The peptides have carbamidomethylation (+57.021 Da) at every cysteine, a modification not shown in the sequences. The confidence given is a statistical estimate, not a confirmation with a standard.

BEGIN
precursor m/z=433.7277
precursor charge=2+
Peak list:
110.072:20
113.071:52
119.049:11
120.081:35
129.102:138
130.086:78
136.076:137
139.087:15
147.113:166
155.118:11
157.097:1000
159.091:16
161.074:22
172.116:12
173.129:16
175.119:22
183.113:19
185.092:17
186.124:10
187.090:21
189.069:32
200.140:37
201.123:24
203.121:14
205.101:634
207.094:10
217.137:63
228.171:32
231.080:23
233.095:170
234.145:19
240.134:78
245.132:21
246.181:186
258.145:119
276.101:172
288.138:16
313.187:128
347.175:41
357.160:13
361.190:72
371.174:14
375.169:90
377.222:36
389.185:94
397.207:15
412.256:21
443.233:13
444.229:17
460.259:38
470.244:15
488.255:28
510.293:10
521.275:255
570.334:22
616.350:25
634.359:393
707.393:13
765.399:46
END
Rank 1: TMLSGMVK
Confidence: almost certain
Mods: none
Chemical formula: C36H67N9O11S2
Share of listed intensity explained: 60%
Backbone bonds with an ion: 6 of 7
Precursor neutral mass: 865.441 Da
Peak labels:
147.113,y1
246.181,y2
377.222,y3
521.275,y5
634.359,y6
765.399,y7
233.095,b2
129.102,y1-H2O
130.086,y1-NH3
228.171,y2-H2O
616.350,y6-H2O
205.101,a2
161.074,internal-GM-CO
173.129,internal-LS-CO
183.113,internal-LS-H2O
189.069,internal-GM
201.123,internal-LS
217.137,internal-ML-CO
240.134,internal-LSG-H2O
245.132,internal-ML
258.145,internal-LSG
276.101,internal-SGM
288.138,internal-GMV
375.169,internal-SGMV
389.185,internal-MLSG

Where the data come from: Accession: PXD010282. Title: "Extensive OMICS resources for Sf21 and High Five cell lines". Species listed for the study: Spodoptera frugiperda and Trichoplusia ni. Experimental condition: strain: Sf21; material: cells; extract: tryptic peptides, high pH reversed-phase prefractionated; method: MaxQuant Andromeda peak list, HCD FTMS. Peptides were generated by digestion with trypsin. Multiply charged fragments may be listed at their singly charged m/z, since the data were charge-deconvoluted.